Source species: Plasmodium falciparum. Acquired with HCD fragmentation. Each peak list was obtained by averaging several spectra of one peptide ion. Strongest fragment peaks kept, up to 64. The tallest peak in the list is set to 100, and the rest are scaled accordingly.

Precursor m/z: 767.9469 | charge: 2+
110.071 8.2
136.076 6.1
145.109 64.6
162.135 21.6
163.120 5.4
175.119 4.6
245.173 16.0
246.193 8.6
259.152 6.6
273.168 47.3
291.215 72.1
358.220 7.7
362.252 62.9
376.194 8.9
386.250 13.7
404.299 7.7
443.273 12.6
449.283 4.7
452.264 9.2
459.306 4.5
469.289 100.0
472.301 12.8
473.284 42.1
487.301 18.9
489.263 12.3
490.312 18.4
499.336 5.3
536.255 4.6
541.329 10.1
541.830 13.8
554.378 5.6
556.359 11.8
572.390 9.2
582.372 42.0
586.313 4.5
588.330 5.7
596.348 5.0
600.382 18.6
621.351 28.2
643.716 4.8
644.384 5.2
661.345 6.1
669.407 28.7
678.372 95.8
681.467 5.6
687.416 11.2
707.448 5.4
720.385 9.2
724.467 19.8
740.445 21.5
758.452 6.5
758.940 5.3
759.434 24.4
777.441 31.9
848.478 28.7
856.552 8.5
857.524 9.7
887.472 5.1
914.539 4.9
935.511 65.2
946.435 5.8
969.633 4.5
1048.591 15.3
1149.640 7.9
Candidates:
* (+144.10)-QITISAVGMQAK(+144.10), secure, 99%
Monoisotopic mass: 1533.8792 Da; Bond coverage: 11 of 11; Stretches of unproven order: none
Fragment ions: 291.215 is y(1) | 362.252 is y(2) | 490.312 is y(3) | 621.351 is y(4) | 678.372 is y(5) | 777.441 is y(6) | 848.478 is y(7) | 935.511 is y(8) | 1048.591 is y(9) | 1149.640 is y(10) | 273.168 is b(1) | 386.250 is b(2) | 487.301 is b(3) | 600.382 is b(4) | 687.416 is b(5) | 758.452 is b(6) | 857.524 is b(7) | 914.539 is b(8) | 472.301 is y(3)-18 | 473.284 is y(3)-17 | 661.345 is y(5)-17 | 469.289 is b(3)-18 | 582.372 is b(4)-18 | 669.407 is b(5)-18 | 740.445 is b(6)-18 | 245.173 is a(1) | 459.306 is a(3) | 572.390 is a(4) | 758.940 is parent-18(2+) | 759.434 is parent-17(2+) | 145.109 is tag ion